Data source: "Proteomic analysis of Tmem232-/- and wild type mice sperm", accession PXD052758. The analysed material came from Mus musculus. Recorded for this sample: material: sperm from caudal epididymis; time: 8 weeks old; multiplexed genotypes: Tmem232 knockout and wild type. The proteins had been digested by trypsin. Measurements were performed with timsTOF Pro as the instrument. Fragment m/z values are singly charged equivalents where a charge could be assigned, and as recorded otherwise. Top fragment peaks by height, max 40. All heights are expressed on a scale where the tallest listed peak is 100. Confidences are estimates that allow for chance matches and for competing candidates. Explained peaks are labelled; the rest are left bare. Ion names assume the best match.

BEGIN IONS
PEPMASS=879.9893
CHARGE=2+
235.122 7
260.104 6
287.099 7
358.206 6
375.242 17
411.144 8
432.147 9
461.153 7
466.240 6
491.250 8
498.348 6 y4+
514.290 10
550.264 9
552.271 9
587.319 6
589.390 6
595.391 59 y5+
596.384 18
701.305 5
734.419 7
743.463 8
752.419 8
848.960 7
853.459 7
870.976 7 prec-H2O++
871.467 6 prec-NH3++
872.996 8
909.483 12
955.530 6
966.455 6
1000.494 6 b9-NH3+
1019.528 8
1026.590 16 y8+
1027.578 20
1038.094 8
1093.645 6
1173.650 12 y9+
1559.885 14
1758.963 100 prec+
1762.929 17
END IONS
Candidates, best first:
1) SLGQSLFFHFPPLLR [0.70]
Precursor neutral mass: 1757.964 Da